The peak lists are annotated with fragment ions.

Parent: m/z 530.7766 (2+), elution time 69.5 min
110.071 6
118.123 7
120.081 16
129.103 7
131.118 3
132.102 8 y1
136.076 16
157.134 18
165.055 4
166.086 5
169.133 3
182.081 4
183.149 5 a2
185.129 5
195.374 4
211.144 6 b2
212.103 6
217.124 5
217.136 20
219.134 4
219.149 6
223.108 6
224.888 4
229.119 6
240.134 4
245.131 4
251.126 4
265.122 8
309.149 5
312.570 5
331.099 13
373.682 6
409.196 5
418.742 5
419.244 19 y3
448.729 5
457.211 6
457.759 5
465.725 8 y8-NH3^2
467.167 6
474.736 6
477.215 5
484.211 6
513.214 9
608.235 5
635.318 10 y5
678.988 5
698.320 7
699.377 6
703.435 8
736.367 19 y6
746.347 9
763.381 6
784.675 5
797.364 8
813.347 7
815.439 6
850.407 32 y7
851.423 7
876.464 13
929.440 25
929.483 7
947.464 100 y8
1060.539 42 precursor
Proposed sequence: LPNTTDMRL
Estimated probability: 99%
Mods: none
Formula: C44H77N13O15S
Theoretical neutral mass: 1059.5383 Da
Error: +0.3 ppm
Protein: A-kinase anchor protein 1, mitochondrial (AKAP1, Q92667)
Residues: 111-119
Organism: Homo sapiens
Neutral mass: 1059.539 Da
Order not shown by the fragments: T5-D6, M7-R8
Likely also present: ALIDRM[Oxidation]VNL/2 at m/z 530.80, with b2 185.129, y6 763.381, b7 815.439, y7 876.464, b8 929.483

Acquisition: The sample originates from Homo sapiens. The sample: material: primary tumor tissue (rectum); clinical group: rectum adenocarcinoma; extract: HLA class I peptides (W6/32 immunoprecipitation). No protease was added before measurement. The mass spectrometer was Orbitrap Ascend.